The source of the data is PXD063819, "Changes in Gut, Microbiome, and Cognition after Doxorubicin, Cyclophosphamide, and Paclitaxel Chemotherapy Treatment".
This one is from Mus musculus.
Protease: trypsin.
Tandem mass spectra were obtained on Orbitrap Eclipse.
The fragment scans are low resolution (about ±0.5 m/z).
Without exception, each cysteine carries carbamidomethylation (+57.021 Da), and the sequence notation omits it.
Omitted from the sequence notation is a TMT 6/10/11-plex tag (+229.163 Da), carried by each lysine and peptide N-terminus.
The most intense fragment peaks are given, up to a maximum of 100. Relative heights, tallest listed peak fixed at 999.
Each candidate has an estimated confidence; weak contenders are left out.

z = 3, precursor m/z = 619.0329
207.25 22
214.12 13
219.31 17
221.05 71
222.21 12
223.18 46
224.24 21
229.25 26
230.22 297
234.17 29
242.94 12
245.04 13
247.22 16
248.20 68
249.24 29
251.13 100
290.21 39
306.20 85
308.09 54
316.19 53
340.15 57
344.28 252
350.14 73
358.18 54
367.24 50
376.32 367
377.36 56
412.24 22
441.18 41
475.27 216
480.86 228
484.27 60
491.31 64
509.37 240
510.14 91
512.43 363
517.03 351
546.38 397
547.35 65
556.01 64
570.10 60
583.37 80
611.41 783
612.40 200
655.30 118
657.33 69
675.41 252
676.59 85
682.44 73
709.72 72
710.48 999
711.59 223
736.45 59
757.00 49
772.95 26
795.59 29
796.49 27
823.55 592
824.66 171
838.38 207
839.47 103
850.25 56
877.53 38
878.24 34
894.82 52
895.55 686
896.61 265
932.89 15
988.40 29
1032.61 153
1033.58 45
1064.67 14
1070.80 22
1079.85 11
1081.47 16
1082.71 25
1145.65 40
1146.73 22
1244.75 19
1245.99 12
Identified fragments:
376.32 y1+
475.27 y2+
546.38 y3+
675.41 y4+
838.38 y5+
895.55 y6+
1032.61 y7+
517.03 y7++
1145.65 y8+
1244.75 y9+
344.28 b1+
441.18 b2+
512.43 b3+
611.41 b4+
306.20 b4++
710.48 b5+
823.55 b6+
480.86 b7++
509.37 b8++
655.30 b10++
877.53 y6-H2O+
316.19 a1+
484.27 a3+
583.37 a4+
377.36 y1+ iso1
547.35 y3+ iso1
612.40 b4+ iso1
676.59 y4+ iso1
711.59 b5+ iso1
824.66 b6+ iso1
839.47 y5+ iso1
896.61 y6+ iso1
1033.58 y7+ iso1
1146.73 y8+ iso1
Peptide call: NPAVVLHGYEAVK, confident
Mods: only the fixed ones
Molecular formula: C80[13C]8H141N19[15N]2O22
Calculated monoisotopic mass: 1854.0769 Da
Intensity explained: 79%
Observed mass: 1854.077 Da
Order not shown by the fragments: none